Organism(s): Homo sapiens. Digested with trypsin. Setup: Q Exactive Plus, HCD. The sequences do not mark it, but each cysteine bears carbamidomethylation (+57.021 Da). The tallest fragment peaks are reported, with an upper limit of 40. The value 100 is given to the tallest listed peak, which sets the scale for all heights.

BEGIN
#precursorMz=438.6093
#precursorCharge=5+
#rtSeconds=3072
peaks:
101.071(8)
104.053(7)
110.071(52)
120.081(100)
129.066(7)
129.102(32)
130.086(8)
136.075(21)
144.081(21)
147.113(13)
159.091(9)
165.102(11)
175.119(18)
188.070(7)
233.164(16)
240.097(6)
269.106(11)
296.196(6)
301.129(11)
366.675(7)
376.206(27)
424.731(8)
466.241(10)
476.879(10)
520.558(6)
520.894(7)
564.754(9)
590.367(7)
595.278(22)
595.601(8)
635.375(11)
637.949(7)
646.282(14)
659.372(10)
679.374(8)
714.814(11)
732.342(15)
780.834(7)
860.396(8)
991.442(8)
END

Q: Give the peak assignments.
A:
y1 +R	175.119
y3 +QY	466.241
y4 +E	595.278
y5 +H	732.342
y5++	366.675
y6 +Q	860.396
y7 +M	991.442
y8++ +H	564.754
y9++ +Y	646.282
y10++ +H	714.814
y10+++	476.879
y11+++ +M	520.558
a2	233.164
int MH	269.106
int HY	301.129
imm Q	101.071
imm M	104.053
imm H	110.071
imm F	120.081
imm Y	136.075
y11+++ isotope	520.894

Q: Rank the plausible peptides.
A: LFQQIMHYHMQHEQYR
Match confidence: 99%
Other possibilities: nothing close

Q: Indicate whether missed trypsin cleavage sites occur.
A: There are none.